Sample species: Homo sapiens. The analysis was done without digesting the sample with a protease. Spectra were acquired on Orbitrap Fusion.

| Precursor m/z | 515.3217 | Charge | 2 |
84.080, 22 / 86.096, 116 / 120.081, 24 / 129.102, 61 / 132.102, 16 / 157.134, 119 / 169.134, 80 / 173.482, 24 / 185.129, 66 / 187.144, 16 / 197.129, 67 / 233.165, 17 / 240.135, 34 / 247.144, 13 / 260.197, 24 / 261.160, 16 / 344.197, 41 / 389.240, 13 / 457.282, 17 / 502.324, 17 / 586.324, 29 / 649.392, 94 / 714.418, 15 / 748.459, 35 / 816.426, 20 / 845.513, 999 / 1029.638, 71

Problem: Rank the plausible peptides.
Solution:
* AIPVFLEKL 99%

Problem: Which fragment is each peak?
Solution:
132.102 → y1
260.197 → y2
389.240 → y3
502.324 → y4
649.392 → y5
748.459 → y6
845.513 → y7
185.129 → b2
157.134 → a2
1029.638 → p
169.134 → internal PV-28
197.129 → internal PV
233.165 → internal FL-28
247.144 → internal VF
261.160 → internal FL
344.197 → internal PVF
457.282 → internal IPVF
586.324 → internal PVFLE
714.418 → internal PVFLEK
84.080 → imm K-17
86.096 → imm L/I
120.081 → imm F

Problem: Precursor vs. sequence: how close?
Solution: Against the calculated m/z of 515.3208, the error is +1.8 ppm.

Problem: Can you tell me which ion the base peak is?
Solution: The ion y7 gives the peak at m/z 845.513; it corresponds to the last 7 residues (PVFLEKL), charge 1+.

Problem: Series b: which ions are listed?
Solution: b2.